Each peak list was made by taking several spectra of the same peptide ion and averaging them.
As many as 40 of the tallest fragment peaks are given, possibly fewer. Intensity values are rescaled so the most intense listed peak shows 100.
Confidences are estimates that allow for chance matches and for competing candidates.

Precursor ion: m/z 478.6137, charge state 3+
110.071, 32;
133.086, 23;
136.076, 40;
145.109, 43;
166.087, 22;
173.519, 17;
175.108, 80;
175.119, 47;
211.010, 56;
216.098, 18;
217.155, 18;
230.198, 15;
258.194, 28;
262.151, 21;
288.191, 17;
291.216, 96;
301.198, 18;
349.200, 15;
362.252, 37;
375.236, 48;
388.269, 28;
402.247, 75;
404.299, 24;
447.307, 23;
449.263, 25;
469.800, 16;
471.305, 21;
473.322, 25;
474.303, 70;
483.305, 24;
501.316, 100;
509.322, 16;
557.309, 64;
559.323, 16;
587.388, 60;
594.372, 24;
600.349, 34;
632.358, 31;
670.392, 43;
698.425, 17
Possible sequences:
1. (+144.10)-SIGVMSQLVLSR: 99%
Molecular formula: C59[13C]3H112N17[15N]O18S
Theoretical neutral mass: 1432.8194 Da
Cleavages seen: 8 of 11
Residues whose order the peaks leave open: S1-G3, S6-Q7
Interpreted peaks: 145.109 -> cleaved tag, 175.119 -> y_1+, 262.151 -> y_2+, 375.236 -> y_3+, 402.247 -> b_3+, 473.322 -> a_4+, 474.303 -> y_4+, 483.305 -> b_4-H2O+, 501.316 -> b_4+, 587.388 -> y_5+, 632.358 -> b_5+, 698.425 -> y_6-NH3+

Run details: In terms of species, the sample is from Plasmodium falciparum. Which fragmentation method? HCD.